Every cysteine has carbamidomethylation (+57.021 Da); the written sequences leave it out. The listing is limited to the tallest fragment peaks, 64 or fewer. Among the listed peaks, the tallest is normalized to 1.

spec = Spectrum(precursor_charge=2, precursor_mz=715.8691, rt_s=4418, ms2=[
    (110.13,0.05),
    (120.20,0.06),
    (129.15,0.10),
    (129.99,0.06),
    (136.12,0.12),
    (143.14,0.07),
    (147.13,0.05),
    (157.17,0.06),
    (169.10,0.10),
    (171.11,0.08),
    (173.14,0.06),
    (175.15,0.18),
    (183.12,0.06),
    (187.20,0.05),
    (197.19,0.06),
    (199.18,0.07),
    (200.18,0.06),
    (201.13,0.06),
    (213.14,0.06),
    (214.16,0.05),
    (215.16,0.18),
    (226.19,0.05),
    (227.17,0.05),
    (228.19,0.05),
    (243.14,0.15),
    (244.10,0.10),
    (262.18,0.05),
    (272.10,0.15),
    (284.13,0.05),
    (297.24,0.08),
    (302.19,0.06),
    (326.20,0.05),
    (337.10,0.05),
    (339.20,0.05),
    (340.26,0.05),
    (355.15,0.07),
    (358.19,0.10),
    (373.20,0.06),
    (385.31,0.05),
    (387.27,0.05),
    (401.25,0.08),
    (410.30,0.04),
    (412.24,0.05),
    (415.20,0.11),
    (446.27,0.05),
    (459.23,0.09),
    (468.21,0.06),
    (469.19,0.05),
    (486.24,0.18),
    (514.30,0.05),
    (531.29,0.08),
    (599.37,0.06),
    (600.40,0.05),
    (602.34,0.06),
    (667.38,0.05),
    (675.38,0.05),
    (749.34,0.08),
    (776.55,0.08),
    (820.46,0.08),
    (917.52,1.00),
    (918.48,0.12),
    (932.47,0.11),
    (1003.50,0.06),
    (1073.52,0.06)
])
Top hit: LQ(deam)DGVPAFAGALDR
Estimated probability: 95%
Modified residues: deamidation on Q2
Theoretical neutral mass: 1429.7201 Da
Error: +2.4 ppm
Order not fixed by the main ion series: L1-Q2, G10-D13
Peak labels:
immonium F: 120.20
y1-H2O: 157.17
y1: 175.15
a2: 215.16
b2-NH3: 226.19
b2: 243.14
y2-H2O: 272.10
b3: 358.19
y3-H2O: 385.31
a4: 387.27
b4: 415.20
y9(2+): 459.23
a5: 486.24
y5: 531.29
y6: 602.34
y7: 749.34
y8: 820.46
y9: 917.52
y9 M+1: 918.48
y11: 1073.52

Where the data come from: The sample analysed here came from Salmonella phage SPN3US. The sample: material: cells; medium: M9CA medium with glucose. Digestion protease: trypsin. For these measurements the instrument was Orbitrap Fusion Lumos. Low-resolution MS/MS; allow 0.5 m/z on fragment masses.